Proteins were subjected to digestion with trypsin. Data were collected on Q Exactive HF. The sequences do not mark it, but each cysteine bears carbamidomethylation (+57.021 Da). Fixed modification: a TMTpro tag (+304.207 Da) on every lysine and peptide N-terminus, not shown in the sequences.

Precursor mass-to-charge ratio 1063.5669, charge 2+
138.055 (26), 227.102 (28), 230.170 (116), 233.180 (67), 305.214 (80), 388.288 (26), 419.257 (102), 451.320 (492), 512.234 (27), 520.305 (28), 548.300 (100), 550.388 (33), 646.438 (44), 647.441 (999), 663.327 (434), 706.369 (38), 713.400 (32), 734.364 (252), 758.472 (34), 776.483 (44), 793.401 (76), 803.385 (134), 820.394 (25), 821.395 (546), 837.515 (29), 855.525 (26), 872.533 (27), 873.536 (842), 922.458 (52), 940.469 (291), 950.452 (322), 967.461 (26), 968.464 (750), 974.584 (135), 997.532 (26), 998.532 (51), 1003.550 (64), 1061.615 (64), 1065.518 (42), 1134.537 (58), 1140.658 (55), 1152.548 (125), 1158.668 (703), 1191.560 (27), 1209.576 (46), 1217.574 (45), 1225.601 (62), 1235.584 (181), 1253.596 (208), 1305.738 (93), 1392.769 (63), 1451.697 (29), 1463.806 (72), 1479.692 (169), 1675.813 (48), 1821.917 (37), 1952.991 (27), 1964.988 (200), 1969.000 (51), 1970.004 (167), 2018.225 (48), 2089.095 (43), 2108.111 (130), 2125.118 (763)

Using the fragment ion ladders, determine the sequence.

A neutral mass of 2125.119 Da follows from the precursor at m/z 1063.5669 with charge 2+.

y ions: C-terminus first, starting mass water plus a proton (19.018):
y1 451.320: +432.302 = K(+304.21)
y2 550.388: +99.068 = V
y3 647.441: +97.053 = P
y4 776.483: +129.042 = E
y5 873.536: +97.053 = P
y6 974.584: +101.048 = T
y7 1061.615: +87.031 = S
y8 1158.668: +97.053 = P
y9 1305.738: +147.070 = F
y10 1392.769: +87.031 = S
y11 1463.806: +71.037 = A
From: last y ion; to: whole peptide (MH+); difference: 662.32 = residues left unassigned

b-ion ladder, read starting at the N-terminus, from a single proton (1.007):
b1 419.257: +418.250 = N with the terminal +304.21
b2 548.300: +129.043 = E
b3 663.327: +115.027 = D
b4 734.364: +71.037 = A
b5 821.395: +87.031 = S
b6 968.464: +147.069 = F
b7 1065.518: +97.054 = P
b8 1152.548: +87.030 = S
b9 1253.596: +101.048 = T
b11 1479.692: +226.096 = possibly E + P (order not shown)
b13 1675.813: +196.121 = possibly P + V (order not shown)
Whole peptide (MH+, less water) minus the last b ion: 432.30 = K(+304.21)

Answer: the peptide is NEDASFPSTPEPVK, with calculated mass 2125.119 Da.

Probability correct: 99%
Annotation: internal PE (227.102), intact tag (305.214), b1 (419.257), y1 (451.320), internal PSTPE (512.234), a2 (520.305), b2 (548.300), y2 (550.388), y3 (647.441), b3 (663.327), a4 (706.369), b4 (734.364), y4-H2O (758.472), y4 (776.483), a5 (793.401), b5-H2O (803.385), b5 (821.395), y5-H2O (855.525), y5 (873.536), a6 (940.469), b6-H2O (950.452), b6 (968.464), y6 (974.584), y7 (1061.615), b7 (1065.518), b8-H2O (1134.537), y8-H2O (1140.658), b8 (1152.548), y8 (1158.668), a9 (1225.601), b9-H2O (1235.584), b9 (1253.596), y9 (1305.738), y10 (1392.769), a11 (1451.697), y11 (1463.806), b11 (1479.692), b13 (1675.813)